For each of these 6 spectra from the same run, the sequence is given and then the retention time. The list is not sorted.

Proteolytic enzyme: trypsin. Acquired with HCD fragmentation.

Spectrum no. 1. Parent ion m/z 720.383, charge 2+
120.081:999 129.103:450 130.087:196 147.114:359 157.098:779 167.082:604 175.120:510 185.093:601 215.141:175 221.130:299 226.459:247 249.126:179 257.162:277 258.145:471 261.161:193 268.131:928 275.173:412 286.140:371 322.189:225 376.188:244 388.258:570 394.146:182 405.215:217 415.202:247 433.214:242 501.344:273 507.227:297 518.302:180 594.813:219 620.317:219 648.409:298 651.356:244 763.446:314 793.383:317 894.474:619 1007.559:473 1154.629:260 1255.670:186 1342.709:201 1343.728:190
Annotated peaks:
m/z 147.11: y1
m/z 275.17: y2
m/z 388.26: y3
m/z 501.34: y4
m/z 648.41: y5
m/z 763.45: y6
m/z 894.47: y7
m/z 1007.56: y8
m/z 1154.63: y9
m/z 1255.67: y10
m/z 1342.71: y11
m/z 185.09: b2
m/z 286.14: b3
m/z 433.21: b4
m/z 129.10: y1-H2O
m/z 130.09: y1-NH3
m/z 257.16: y2-H2O
m/z 167.08: b2-H2O
m/z 268.13: b3-H2O
m/z 415.20: b4-H2O
m/z 157.10: a2
m/z 258.15: a3
m/z 405.22: a4
m/z 221.13: int. TF-CO
m/z 249.13: int. TF
m/z 261.16: int. FL
m/z 376.19: int. DFL
m/z 394.15: int. MDF
m/z 507.23: int. FLMD
m/z 120.08: imm F
Proposed sequence: PSTFLMDFLLQK
Confidence: high
Elution time: 76.0 minutes

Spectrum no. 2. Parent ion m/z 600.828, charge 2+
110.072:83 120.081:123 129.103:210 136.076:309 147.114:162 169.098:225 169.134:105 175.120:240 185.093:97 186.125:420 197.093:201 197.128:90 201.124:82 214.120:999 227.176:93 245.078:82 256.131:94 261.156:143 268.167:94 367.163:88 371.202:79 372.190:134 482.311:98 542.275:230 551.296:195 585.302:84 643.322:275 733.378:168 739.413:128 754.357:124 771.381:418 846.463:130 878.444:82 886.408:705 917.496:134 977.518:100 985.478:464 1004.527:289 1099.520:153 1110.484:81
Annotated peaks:
m/z 147.11: y1
m/z 733.38: y6
m/z 846.46: y7
m/z 917.50: y8
m/z 1004.53: y9
m/z 551.30: y10++
m/z 197.13: b2
m/z 129.10: y1-H2O
m/z 169.13: a2
Proposed sequence: VPSALTQDELK
Confidence: high
Elution time: 30.4 minutes

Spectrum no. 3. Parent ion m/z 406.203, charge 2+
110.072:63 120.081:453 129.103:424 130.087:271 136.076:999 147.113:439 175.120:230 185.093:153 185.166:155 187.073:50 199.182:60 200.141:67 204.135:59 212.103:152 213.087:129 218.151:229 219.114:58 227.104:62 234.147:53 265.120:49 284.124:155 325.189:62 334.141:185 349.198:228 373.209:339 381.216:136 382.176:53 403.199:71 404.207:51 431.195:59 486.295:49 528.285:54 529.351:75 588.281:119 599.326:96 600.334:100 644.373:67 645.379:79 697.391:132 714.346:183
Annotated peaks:
m/z 147.11: y1
m/z 218.15: y2
m/z 381.22: y3
m/z 528.29: y4
m/z 599.33: y5
m/z 714.35: y6
m/z 213.09: b2
m/z 284.12: b3
m/z 431.20: b4
m/z 129.10: y1-H2O
m/z 130.09: y1-NH3
m/z 200.14: y2-H2O
m/z 185.09: a2
m/z 403.20: a4
m/z 187.07: int. DA
m/z 219.11: int. AF
m/z 334.14: int. DAF
m/z 382.18: int. AFY
m/z 120.08: imm F
m/z 136.08: imm Y
Proposed sequence: PDAFYAK
Confidence: high
Elution time: 23.4 minutes

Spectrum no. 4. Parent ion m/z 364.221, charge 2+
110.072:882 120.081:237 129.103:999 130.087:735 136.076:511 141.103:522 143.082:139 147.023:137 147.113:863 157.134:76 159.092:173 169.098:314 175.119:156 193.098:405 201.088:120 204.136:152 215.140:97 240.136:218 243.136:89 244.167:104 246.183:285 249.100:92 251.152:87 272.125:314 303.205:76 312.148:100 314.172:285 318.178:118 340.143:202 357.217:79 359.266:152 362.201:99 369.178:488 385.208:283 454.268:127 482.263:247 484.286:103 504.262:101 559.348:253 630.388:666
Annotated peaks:
m/z 147.11: y1
m/z 246.18: y2
m/z 359.27: y3
m/z 559.35: y5
m/z 630.39: y6
m/z 169.10: b2
m/z 240.14: b3
m/z 369.18: b4
m/z 482.26: b5
m/z 129.10: y1-H2O
m/z 130.09: y1-NH3
m/z 141.10: a2
m/z 454.27: a5
m/z 143.08: int. AA
m/z 201.09: int. AE
m/z 215.14: int. EL-CO
m/z 243.14: int. EL
m/z 272.13: int. AAE
m/z 314.17: int. AEL
m/z 385.21: int. AAEL
Proposed sequence: PAAELVK
Confidence: high
Elution time: 15.0 minutes

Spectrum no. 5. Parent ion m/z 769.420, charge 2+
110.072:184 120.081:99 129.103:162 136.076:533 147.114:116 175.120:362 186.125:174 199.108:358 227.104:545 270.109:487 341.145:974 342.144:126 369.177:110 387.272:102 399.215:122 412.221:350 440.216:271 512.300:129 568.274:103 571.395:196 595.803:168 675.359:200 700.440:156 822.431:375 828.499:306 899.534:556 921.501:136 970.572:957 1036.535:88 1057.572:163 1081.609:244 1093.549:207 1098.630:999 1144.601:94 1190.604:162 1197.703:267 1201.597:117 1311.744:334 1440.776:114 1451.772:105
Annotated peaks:
m/z 175.12: y1
m/z 387.27: y3
m/z 571.40: y5
m/z 700.44: y6
m/z 828.50: y7
m/z 899.53: y8
m/z 970.57: y9
m/z 1098.63: y10
m/z 1197.70: y11
m/z 1311.74: y12
m/z 1440.78: y13
m/z 227.10: b2
m/z 341.15: b3
m/z 440.22: b4
m/z 568.27: b5
m/z 1081.61: y10-NH3
m/z 199.11: a2
m/z 412.22: a4
Proposed sequence: PENVQAAQEALLVR
Confidence: high
Elution time: 41.1 minutes

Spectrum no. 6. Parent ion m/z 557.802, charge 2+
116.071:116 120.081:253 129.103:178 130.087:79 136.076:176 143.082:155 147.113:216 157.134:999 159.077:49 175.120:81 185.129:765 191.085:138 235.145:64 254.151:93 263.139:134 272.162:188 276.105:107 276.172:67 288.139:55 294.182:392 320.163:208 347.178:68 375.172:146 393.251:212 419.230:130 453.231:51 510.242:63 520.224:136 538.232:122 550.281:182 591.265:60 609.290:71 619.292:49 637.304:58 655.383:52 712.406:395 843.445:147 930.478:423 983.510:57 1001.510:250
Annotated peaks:
m/z 147.11: y1
m/z 294.18: y2
m/z 393.25: y3
m/z 655.38: y5
m/z 712.41: y6
m/z 843.45: y7
m/z 930.48: y8
m/z 1001.51: y9
m/z 185.13: b2
m/z 272.16: b3
m/z 129.10: y1-H2O
m/z 130.09: y1-NH3
m/z 276.17: y2-H2O
m/z 983.51: y9-H2O
m/z 254.15: b3-H2O
m/z 157.13: a2
m/z 159.08: int. AS
m/z 235.15: int. VY-CO
m/z 263.14: int. VY
m/z 276.11: int. SMG
m/z 288.14: int. MGV
m/z 320.16: int. GVY
m/z 375.17: int. SMGV
m/z 419.23: int. GVYV
m/z 120.08: imm F
m/z 136.08: imm Y
Proposed sequence: IASMGVYVFK
Confidence: high
Elution time: 46.3 minutes